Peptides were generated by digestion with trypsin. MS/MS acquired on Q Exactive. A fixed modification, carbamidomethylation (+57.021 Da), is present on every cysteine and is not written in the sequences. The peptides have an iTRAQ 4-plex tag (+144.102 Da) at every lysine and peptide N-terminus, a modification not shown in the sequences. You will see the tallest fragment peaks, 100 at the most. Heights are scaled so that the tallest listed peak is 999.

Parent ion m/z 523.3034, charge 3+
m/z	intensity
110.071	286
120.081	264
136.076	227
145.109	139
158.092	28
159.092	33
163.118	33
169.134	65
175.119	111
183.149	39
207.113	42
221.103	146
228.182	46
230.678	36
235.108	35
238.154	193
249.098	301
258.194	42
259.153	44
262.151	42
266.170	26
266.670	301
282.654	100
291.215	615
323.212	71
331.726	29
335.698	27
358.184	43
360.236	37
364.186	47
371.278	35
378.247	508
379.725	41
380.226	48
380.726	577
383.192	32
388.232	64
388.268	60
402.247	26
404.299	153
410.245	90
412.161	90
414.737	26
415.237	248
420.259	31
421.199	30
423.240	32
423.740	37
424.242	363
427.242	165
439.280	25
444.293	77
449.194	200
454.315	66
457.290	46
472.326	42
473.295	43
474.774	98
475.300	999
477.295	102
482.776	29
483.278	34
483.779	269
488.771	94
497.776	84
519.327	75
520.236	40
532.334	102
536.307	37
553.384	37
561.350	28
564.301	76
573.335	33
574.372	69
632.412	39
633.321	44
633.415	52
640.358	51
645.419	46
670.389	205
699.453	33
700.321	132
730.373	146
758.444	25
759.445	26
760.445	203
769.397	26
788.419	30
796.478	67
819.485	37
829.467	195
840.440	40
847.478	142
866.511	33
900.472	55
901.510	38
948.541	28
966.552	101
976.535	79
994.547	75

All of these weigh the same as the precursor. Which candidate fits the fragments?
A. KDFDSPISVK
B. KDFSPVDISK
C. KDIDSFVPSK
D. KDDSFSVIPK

C (KDIDSFVPSK).

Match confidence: good
Assignments: 291.215 y1; 378.247 y2; 475.300 y3; 238.154 y3++; 574.372 y4; 532.334 b2; 266.670 b2++; 645.419 b3; 323.212 b3++; 760.445 b4; 380.726 b4++; 847.478 b5; 424.242 b5++; 994.547 b6; 497.776 b6++; 360.236 y2-H2O; 457.290 y3-H2O; 829.467 b5-H2O; 415.237 b5-H2O++; 976.535 b6-H2O; 488.771 b6-H2O++; 819.485 a5; 966.552 a6; 207.113 internal-SF-CO; 235.108 internal-SF; 120.081 Imm-F; 145.109 whole tag